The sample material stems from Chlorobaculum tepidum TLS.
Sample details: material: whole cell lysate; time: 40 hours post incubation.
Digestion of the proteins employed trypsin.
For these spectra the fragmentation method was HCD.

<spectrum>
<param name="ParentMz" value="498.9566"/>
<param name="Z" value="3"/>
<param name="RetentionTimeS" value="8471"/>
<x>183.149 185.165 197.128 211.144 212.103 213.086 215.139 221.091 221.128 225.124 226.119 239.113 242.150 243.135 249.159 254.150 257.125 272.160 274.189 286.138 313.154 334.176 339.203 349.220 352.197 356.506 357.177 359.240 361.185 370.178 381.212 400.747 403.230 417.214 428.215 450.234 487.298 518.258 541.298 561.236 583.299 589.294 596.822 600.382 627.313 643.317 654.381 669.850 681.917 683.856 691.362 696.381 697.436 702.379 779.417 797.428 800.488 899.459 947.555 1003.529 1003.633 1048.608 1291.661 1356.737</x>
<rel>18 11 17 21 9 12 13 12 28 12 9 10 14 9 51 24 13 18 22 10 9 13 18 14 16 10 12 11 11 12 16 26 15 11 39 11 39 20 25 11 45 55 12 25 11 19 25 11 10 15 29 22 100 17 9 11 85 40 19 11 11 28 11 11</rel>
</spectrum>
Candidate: LAHFNITPLQIAR isolated at M+1, probability 0.85
Calculated mass: 1492.8514 Da
Interpreted peaks:
339.203  int PLQ
349.220  y6²⁺
359.240  y3
487.298  y4
583.299  b5
600.382  y5
696.381  b6
697.436  y6
779.417  b7-H2O
797.428  b7